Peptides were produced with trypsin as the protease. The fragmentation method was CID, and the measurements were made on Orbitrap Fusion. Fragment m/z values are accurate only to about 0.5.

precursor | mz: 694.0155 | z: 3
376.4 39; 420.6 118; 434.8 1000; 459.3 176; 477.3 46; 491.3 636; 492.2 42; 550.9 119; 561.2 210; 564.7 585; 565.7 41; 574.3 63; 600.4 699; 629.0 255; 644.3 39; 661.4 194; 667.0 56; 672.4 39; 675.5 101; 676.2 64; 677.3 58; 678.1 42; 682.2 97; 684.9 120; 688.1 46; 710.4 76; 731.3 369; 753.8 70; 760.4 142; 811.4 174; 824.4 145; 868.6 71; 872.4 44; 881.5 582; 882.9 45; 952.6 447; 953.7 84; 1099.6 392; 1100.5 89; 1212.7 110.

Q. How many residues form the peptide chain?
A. The peptide is 17 residues long.

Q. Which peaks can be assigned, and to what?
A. 459.3 is y4; 574.3 is y5; 661.4 is y6; 824.4 is y7; 881.5 is y8; 952.6 is y9; 1099.6 is y10; 1212.7 is y11; 675.5 is y12 2+; 760.4 is y14 2+; 561.2 is b3; 731.3 is b5; 868.6 is b6; 434.8 is b6 2+; 491.3 is b7 2+; 564.7 is b8 2+; 629.0 is b10 2+; 710.4 is b11 2+; 753.8 is b12 2+; 811.4 is b13 2+; 644.3 is y6-NH3; 600.4 is b9 2+ or b4-H2O; 688.1 is prec-H2O 3+; 1100.5 is y10 13C

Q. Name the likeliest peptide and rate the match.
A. [+229.1629]-SEDGLHLFAGYSDGNIR (99%)

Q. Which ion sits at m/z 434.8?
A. At m/z 434.8: b6 2+, corresponding to the first 6 residues (SEDGLH), charge 2+.

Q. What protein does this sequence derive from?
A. Guanine nucleotide-binding protein (PAPYR_234, A0ABQ8UVT2), residues 298 to 314.

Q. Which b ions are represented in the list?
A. b3, b5, b6, b7, b8, b10, b11, b12 and b13.

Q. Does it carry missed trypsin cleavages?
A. The peptide contains none.